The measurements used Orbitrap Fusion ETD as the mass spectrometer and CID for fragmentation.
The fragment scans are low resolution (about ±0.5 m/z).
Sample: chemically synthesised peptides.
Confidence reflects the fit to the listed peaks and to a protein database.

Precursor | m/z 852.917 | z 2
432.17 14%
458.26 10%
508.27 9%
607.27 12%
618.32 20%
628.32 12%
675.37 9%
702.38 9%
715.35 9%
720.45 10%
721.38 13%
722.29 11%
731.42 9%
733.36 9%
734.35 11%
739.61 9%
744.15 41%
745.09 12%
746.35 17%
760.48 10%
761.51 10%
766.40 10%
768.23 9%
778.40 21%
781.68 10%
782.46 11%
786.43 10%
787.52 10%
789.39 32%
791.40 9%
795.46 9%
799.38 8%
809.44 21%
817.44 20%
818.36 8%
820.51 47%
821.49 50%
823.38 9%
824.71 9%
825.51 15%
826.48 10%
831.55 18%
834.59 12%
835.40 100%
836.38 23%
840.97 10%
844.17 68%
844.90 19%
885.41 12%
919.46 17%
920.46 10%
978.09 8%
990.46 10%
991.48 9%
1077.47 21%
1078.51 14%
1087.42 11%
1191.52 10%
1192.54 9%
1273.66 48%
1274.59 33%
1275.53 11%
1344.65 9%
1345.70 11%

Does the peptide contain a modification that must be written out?
Yes. Modification entry: oxidation on M1 and carbamidomethylation on C12.

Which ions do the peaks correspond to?
458.26 y4 | 618.32 y5 +C[+57.0215] | 733.36 y6 +D | 820.51 y7 +S | 919.46 y8 +V | 990.46 y9 +A | 1077.47 y10 +S | 1191.52 y11 +N | 744.15 y14^2+ +PVV | 628.32 b6 | 715.35 b7 +S | 786.43 b8 +A | 885.41 b9 +V | 1087.42 b11 +SD | 1344.65 b13 +C[+57.0215]P | 1273.66 y12-NH3 | 844.17 p-H2O^2+ | 920.46 y8 M+1 | 1078.51 y10 M+1 | 1192.54 y11 M+1 | 1274.59 y12-NH3 M+1

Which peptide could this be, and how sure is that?
M[+15.9949]APVVNSAVSDC[+57.0215]PTLK
Estimated probability: 0.99

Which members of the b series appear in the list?
b6, b7, b8, b9, b11 and b13.

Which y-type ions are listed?
y4, y5, y6, y7, y8, y9, y10, y11 and y14.

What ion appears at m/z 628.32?
m/z 628.32: b6, the first 6 residues (MAPVVN), charge 1+.